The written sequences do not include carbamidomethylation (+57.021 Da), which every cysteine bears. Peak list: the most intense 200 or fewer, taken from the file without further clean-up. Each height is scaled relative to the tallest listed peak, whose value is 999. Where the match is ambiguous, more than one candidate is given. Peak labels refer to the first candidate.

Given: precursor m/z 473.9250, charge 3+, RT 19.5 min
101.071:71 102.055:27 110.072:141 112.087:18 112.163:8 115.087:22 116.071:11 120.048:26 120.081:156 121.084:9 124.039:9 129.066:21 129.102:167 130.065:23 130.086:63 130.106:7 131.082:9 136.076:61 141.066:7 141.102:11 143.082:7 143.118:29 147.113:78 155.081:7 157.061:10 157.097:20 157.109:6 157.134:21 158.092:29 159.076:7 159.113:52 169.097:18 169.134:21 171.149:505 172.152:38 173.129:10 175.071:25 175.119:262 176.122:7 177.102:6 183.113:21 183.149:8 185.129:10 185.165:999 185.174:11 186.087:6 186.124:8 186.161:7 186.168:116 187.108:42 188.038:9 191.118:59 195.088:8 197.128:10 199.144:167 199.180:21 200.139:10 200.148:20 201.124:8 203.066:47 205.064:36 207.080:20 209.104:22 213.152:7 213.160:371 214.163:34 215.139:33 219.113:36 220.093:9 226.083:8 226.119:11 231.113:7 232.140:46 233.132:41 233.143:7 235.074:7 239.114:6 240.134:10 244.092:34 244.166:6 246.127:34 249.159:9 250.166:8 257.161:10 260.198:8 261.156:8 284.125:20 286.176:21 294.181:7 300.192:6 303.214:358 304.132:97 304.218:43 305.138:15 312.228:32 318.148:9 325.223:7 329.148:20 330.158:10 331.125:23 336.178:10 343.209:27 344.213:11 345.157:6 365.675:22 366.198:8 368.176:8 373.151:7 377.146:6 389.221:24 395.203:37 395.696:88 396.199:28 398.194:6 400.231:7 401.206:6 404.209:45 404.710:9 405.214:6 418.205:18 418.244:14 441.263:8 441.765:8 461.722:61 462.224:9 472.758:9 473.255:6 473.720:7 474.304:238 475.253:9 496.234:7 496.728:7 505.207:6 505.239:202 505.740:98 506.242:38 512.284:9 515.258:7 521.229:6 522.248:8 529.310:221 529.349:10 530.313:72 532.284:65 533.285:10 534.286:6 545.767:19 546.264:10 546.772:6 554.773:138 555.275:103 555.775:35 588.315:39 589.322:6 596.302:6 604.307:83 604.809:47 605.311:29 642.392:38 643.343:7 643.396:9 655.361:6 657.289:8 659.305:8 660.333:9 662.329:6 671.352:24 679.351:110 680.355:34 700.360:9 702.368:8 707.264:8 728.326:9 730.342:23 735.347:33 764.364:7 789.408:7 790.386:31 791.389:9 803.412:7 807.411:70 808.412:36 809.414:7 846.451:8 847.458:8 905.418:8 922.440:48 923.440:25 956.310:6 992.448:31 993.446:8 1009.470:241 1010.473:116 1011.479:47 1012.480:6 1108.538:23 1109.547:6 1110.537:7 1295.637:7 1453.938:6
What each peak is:
  101.071 imm. Q
  112.087 imm. R-NH3
  120.081 imm. F
  121.084 imm. F M+1
  157.109 y1-H2O
  158.092 y1-NH3
  159.113 int(VS-CO)
  169.097 int(VS-H2O)
  171.149 int(VV-CO)
  172.152 int(VV-CO) M+1
  175.071 int(SD-CO)
  175.119 y1
  176.122 y1 M+1
  185.165 a2
  187.108 int(VS)
  199.144 int(VV)
  200.148 int(VV) M+1
  203.066 int(SD)
  213.160 b2
  214.163 b2 M+1
  244.092 int(DQ)
  286.176 int(VVS)
  303.214 y2
  304.218 y2 M+1
  312.228 b3
  331.125 int(SDQ)
  377.146 int(FND)
  395.203 y6-H2O^2+
  395.696 y6-NH3^2+
  396.199 y6-NH3^2+ M+1
  400.231 y3-H2O
  401.206 int(VVSD)
  404.209 y6^2+
  404.710 y6^2+ M+1
  405.214 y6^2+ M+2
  418.244 y3
  461.722 y7^2+
  462.224 y7^2+ M+1
  496.234 y8-H2O^2+
  496.728 y8-NH3^2+
  505.207 int(DQFN)
  505.239 y8^2+
  505.740 y8^2+ M+1
  506.242 y8^2+ M+2
  515.258 y4-NH3
  532.284 y4
  533.285 y4 M+1
  534.286 y4 M+2
  545.767 y9-H2O^2+
  546.264 y9-H2O^2+ M+1
  554.773 y9^2+
  555.275 y9^2+ M+1
  555.775 y9^2+ M+2
  604.307 y10^2+
  604.809 y10^2+ M+1
  605.311 y10^2+ M+2
  662.329 y5-NH3
  679.351 y5
  680.355 y5 M+1
  789.408 y6-H2O
  790.386 y6-NH3
  791.389 y6-NH3 M+1
  807.411 y6
  808.412 y6 M+1
  809.414 y6 M+2
  905.418 y7-NH3
  922.440 y7
  923.440 y7 M+1
  992.448 y8-NH3
  993.446 y8-NH3 M+1
  1009.470 y8
  1010.473 y8 M+1
  1011.479 y8 M+2
  1012.480 y8 M+3
  1108.538 y9
  1109.547 y9 M+1
Peptide candidates:
  VIVVSDQFNDKR: 0.99
PTMs: none; Chemical formula: C62H102N18O20; Explained intensity: 66%; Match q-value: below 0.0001; Organism: Aliivibrio salmonicida; Observed mass: 1418.753 Da; Stretches of unproven order: V1-I2

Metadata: Source organism: Aliivibrio salmonicida LFI1238. Recorded for this sample: strain: LFI1238; medium: minimal medium with 1% beta-chitin as sole carbon source; time: mid-exponential phase. The digest was prepared with trypsin. For these measurements the instrument was Q Exactive and fragmentation was done by HCD.